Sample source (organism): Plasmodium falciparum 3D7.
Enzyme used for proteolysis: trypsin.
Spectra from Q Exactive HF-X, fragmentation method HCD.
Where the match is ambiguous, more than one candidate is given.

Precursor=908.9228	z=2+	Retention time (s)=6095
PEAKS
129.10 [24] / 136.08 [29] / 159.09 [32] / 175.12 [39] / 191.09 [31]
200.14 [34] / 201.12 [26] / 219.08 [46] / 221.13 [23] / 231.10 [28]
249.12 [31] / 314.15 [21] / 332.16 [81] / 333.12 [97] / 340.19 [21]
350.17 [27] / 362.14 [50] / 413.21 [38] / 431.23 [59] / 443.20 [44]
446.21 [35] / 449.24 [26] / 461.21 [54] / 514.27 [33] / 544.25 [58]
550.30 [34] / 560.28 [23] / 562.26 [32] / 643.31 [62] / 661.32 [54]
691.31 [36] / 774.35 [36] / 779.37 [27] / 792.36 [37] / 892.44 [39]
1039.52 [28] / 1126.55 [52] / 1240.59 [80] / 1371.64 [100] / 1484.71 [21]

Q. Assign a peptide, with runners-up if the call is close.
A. SMNIMNSFINDIFDR
Match confidence: 99%

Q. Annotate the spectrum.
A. 175.12 y1; 191.09 a2; 219.08 b2; 333.12 b3; 446.21 b4; 550.30 y4; 779.37 y6; 892.44 y7; 1039.52 y8; 1126.55 y9; 1240.59 y10; 1371.64 y11; 1484.71 y12

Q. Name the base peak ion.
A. At m/z 1371.64: y11, corresponding to the last 11 residues (MNSFINDIFDR), charge 1+.

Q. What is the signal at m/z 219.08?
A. The signal at m/z 219.08 corresponds to b2, namely the first 2 residues (SM), charge 1+.